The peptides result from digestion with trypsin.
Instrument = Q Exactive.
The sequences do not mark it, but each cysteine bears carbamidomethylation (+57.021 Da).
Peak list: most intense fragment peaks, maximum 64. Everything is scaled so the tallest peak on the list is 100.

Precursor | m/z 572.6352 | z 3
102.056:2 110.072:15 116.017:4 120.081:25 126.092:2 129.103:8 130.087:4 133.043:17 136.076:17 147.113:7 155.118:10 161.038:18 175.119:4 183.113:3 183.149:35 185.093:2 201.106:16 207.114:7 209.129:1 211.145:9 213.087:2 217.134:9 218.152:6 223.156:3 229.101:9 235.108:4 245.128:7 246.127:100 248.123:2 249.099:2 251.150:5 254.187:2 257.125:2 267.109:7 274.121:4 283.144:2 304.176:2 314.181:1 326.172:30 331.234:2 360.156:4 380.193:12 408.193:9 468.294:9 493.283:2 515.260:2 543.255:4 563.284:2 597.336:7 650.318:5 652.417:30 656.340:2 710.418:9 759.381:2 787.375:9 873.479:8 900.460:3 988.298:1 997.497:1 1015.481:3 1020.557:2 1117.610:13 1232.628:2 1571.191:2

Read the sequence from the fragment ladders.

For the precursor at m/z 572.6352 in charge state 3+, the neutral mass is 1714.884 Da.

y ladder (C-terminus first), start = water + proton (19.018):
y1 147.113: +128.095 = K
y2 218.152: +71.039 = A
y3 331.234: +113.082 = L/I
y4 468.294: +137.060 = H
y5 597.336: +129.042 = E
y6 710.418: +113.082 = L/I
y7 873.479: +163.061 = Y
y8 1020.557: +147.078 = F
y9 1117.610: +97.053 = P
y10 1232.628: +115.018 = D
From the last y ion to the whole peptide (MH+): 483.26 = an unassigned stretch

Partial sequence: [483.26]DPFYLEHLAK. Each L may be isoleucine.

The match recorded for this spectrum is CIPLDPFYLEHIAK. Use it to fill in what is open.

- C(cam)IPL: calculated 483.252, observed 483.26
Whole peptide: calculated 1714.875 Da, measured 1714.884.

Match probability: 99%
Peak assignments: 102.056 is immonium E, 110.072 is immonium H, 120.081 is immonium F, 129.103 is y1-H2O, 130.087 is y1-NH3, 133.043 is a1, 136.076 is immonium Y, 147.113 is y1, 183.149 is int IP-CO, 185.093 is int DP-CO, 211.145 is int IP, 213.087 is int DP, 217.134 is int PF-CO, 218.152 is y2, 223.156 is int HI-CO, 245.128 is int PF, 246.127 is a2, 249.099 is int EH-H2O, 251.150 is int HI, 267.109 is int EH, 274.121 is b2, 326.172 is int PLD, 331.234 is y3, 360.156 is int DPF, 380.193 is int LEH, 408.193 is int PFY, 468.294 is y4, 543.255 is int YLEH, 597.336 is y5, 650.318 is int PFYLE, 710.418 is y6, 787.375 is int PFYLEH, 873.479 is y7, 1020.557 is y8, 1117.610 is y9, 1232.628 is y10